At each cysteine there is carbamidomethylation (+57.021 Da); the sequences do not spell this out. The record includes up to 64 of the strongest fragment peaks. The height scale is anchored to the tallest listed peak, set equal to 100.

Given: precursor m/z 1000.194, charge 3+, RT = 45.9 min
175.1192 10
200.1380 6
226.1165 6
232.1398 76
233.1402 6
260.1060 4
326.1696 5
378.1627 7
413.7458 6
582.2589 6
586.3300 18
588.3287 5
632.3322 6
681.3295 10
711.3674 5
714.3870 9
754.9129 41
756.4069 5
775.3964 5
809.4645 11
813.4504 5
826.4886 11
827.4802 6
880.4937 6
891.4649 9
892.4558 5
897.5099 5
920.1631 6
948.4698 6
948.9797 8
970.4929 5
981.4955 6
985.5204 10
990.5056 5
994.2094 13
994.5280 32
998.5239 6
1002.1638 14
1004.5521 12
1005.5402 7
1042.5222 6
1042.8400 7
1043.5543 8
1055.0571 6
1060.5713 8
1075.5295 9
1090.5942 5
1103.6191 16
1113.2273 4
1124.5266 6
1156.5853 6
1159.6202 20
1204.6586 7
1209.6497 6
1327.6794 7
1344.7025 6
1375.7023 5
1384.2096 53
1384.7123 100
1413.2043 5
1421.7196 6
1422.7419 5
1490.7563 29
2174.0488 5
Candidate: [Gln->pyro-Glu]-QENARVPIIVTGNDFSTLYAPLIRDGR (high)
Calculated monoisotopic mass: 2997.5672 Da | Measured neutral mass: 2997.560 Da
Fragment annotation:
y1: 175.1192
y2: 232.1398
y7: 826.4886
y7++: 413.7458
y8: 897.5099
y9: 1060.5713
y13++: 754.9129
y17++: 948.4698
y21++: 1159.6202
y25+++: 920.1631
b5: 582.2589
b6: 681.3295
b8: 891.4649
b9: 1004.5521
b10: 1103.6191
b11: 1204.6586
b14: 1490.7563
b25++: 1384.2096
y7-NH3: 809.4645
y8-NH3: 880.4937
y9-NH3: 1043.5543
y12-NH3: 1344.7025
b19-H2O++: 1042.5222
b25-NH3++: 1375.7023
parent-H2O+++: 994.2094
parent-NH3+++: 994.5280
y17++ isotope: 948.9797
b25++ isotope: 1384.7123

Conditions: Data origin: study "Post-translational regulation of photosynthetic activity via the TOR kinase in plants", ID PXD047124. Taxon: Nicotiana benthamiana. Sample details: material: leaf; treatment: vehicle (DMSO). Proteolytic enzyme: trypsin. Fragment spectra were generated by HCD and measured on Q Exactive.